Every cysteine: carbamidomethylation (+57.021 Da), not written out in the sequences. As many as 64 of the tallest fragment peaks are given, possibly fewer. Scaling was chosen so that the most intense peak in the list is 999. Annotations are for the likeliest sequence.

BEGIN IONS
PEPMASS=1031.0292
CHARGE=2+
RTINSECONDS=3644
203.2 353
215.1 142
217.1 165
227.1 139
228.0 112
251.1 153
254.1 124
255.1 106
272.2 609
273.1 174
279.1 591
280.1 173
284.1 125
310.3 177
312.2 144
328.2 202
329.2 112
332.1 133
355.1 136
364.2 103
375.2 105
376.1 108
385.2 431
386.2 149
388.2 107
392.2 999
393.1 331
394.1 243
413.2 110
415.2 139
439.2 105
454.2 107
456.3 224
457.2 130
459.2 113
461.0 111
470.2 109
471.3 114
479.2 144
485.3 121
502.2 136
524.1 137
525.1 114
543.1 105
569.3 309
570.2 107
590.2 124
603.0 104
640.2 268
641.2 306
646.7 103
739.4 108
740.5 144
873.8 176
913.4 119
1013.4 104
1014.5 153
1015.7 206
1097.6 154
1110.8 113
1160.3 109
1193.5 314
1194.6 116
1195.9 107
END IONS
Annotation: y(2) +PR at 272.2 | y(3) +L at 385.2 | y(4) +A at 456.3 | y(5) +L at 569.3 | y(6) +A at 640.2 | y(7) +V at 739.4 | y(9) +QF at 1014.5 | b(2) +M(+15.99)M at 279.1 | b(3) +I at 392.2 | b(4) +S at 479.2 | y(2)-18 at 254.1 | y(4)-17 at 439.2 | b(5)-18 at 590.2 | a(2) at 251.1 | a(3) at 364.2 | y(3)+i at 386.2 | b(3)+i at 393.1 | y(5)+i at 570.2
Ranked matches:
1. M(+15.99)MISEGVGPEQFVALALPR [low, 55%]
2. MM(+15.99)ISEGVGPEQFVALALPR [low, 40%]
The peaks do not settle the modification site.
From protein: Dimodular nonribosomal peptide synthase (dhbF, P45745)
Position in protein: 1555-1573
Taxon: Bacillus subtilis
Observed mass: 2060.044 Da

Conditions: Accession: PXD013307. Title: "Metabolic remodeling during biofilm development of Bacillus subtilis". The origin of the sample is Bacillus subtilis subsp. subtilis NCIB 3610 = ATCC 6051 = DSM 10. Sample details: strain: NCIB 3610; material: pellicle biofilm cells; time: 32 h. Digestion: trypsin. Frag. method: HCD. The fragment scans are low resolution (about ±0.5 m/z).